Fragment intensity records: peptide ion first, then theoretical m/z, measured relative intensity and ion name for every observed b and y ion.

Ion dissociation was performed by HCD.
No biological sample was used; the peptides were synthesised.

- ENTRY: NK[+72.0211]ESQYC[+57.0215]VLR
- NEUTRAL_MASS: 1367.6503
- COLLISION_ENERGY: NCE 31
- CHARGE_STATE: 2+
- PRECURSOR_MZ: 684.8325
idx	m/z	intensidad %	asignación
1	175.1190	46.8	y1+
2	288.2030	15.5	y2+
3	315.1663	100.0	b2+
4	387.2714	12.2	y3+
5	444.2089	49.6	b3+
6	527.7529	8.9	y8++
7	531.2409	3.3	b4+
8	710.3654	11.3	y5+
9	822.3628	6.8	b6+
10	838.4240	1.3	y6+
11	982.3935	3.9	b7+
12	1081.4619	1.5	b8+
13	1194.5459	3.4	b9+
END

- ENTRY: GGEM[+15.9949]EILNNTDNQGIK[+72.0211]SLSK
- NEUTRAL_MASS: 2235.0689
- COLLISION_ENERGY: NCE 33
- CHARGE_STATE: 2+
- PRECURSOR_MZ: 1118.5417
idx	m/z	intensidad %	asignación
1	147.1128	33.4	y1+
2	234.1448	64.3	y2+
3	244.0928	33.5	b3+
4	347.2289	25.7	y3+
5	391.1282	55.0	b4+
6	434.2609	77.2	y4+
7	520.1708	63.0	b5+
8	633.2549	28.5	b6+
9	634.3770	100.0	y5+
10	746.3389	26.0	b7+
11	804.4825	50.2	y7+
12	1046.5841	28.1	y9+
13	1161.6110	28.1	y10+
14	1262.6587	44.7	y11+
15	1376.7015	22.1	y12+
16	1490.7445	53.3	y13+
17	1603.8286	63.8	y14+
END

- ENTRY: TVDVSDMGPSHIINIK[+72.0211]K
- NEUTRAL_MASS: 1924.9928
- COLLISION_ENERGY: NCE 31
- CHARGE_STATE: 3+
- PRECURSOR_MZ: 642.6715
idx	m/z	intensidad %	asignación
1	147.1128	100.0	y1+
2	201.1234	55.8	b2+
3	316.1503	33.3	b3+
4	347.2289	25.7	y2+
5	415.2187	5.2	b4+
6	460.3130	10.7	y3+
7	469.2951	7.5	y7++
8	574.3559	13.3	y4+
9	589.8482	14.5	y10++
10	655.3685	15.1	y11++
11	687.4399	9.0	y5+
12	712.8820	10.1	y12++
13	733.8508	1.7	b14++
14	748.3182	1.2	b7+
15	756.3979	16.5	y13++
16	800.5240	2.4	y6+
17	805.3397	0.9	b8+
18	863.4456	18.6	y15++
19	1121.6677	6.8	y9+
20	1178.6892	3.5	y10+
21	1309.7296	2.2	y11+
22	1352.6515	1.0	b13+
END